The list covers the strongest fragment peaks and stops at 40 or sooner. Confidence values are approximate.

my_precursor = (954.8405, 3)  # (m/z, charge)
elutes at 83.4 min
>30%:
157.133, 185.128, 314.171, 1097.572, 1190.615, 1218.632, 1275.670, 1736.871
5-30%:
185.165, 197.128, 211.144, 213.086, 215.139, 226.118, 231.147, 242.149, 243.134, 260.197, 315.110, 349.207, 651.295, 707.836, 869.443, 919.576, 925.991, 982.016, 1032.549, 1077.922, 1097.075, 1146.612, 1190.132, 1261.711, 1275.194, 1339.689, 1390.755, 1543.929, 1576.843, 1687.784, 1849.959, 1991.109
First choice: ALELGSVETLIC[Carbamidomethyl]WENLDIQRYVLK 99%
Calculated monoisotopic mass: 2861.4997 Da
Mass error: -0.0 ppm
Share of listed intensity explained: 69%
Source protein: Eukaryotic peptide chain release factor subunit 1 (eRF1, Q9VPH7)
Position in protein: 311-334
Taxon: Drosophila melanogaster
Observed mass: 2861.500 Da
Peak labels: a2 157.133 | b2 185.128 | TL-H2O internal 197.128 | TL internal 215.139 | IQ internal 242.149 | LE internal 243.134 | y2 260.197 | b3 314.171 | y7 919.576 | y15^2+ 982.016 | y16^2+ 1032.549 | y17^2+ 1097.075 | y17^2+ 13C 1097.572 | y18^2+ 1146.612 | y19^2+ 1190.132 | y20^2+ 1218.632 | y10 1261.711 | y21^2+ 1275.194 | y22^2+ 1339.689 | y11 1390.755 | y12 1576.843 | y13 1736.871 | y14 1849.959

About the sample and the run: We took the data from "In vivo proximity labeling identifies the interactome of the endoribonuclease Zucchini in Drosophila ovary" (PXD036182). Derived from Drosophila melanogaster. TurboID proximity labeling in Drosophila ovaries was used to map the proximal proteome of the piRNA biogenesis endoribonuclease Zucchini (Zuc). Biotinylated peptides from ovaries expressing Zuc-TurboID were compared with a control TurboID construct, here a nuclear export signal (NES) TurboID. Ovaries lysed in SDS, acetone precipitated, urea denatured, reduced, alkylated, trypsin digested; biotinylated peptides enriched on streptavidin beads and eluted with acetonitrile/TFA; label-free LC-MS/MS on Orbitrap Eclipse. Sample details: material: ovary; genotype: transgenic Zucchini-TurboID; treatment: bait: Zucchini-TurboID; extract: streptavidin-enriched biotinylated peptides. Digestion of the proteins employed trypsin. Instrument and fragmentation method: Orbitrap Eclipse, HCD.